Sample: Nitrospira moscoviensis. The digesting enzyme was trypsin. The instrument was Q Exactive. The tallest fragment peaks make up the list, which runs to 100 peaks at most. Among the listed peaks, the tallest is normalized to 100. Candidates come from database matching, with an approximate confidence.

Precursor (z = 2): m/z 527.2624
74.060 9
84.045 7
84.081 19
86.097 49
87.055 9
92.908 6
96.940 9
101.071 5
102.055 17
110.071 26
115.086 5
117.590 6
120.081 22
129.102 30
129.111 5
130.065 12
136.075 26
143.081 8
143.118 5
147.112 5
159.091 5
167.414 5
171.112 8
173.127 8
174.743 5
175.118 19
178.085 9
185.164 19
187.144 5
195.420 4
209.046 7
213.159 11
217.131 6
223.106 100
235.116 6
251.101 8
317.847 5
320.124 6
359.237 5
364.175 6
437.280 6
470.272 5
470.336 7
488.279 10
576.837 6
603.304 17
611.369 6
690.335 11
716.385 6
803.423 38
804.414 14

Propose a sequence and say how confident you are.
SYSLDELAR
Probability correct: 0.99

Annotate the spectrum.
- 84.05: imm E-H2O
- 86.10: imm L/I
- 102.06: imm E
- 129.11: imm R
- 136.08: imm Y
- 175.12: y1
- 223.11: a2
- 251.10: b2
- 320.12: b3-H2O
- 359.24: y3
- 470.27: y4-H2O
- 488.28: y4
- 603.30: y5
- 716.39: y6
- 803.42: y7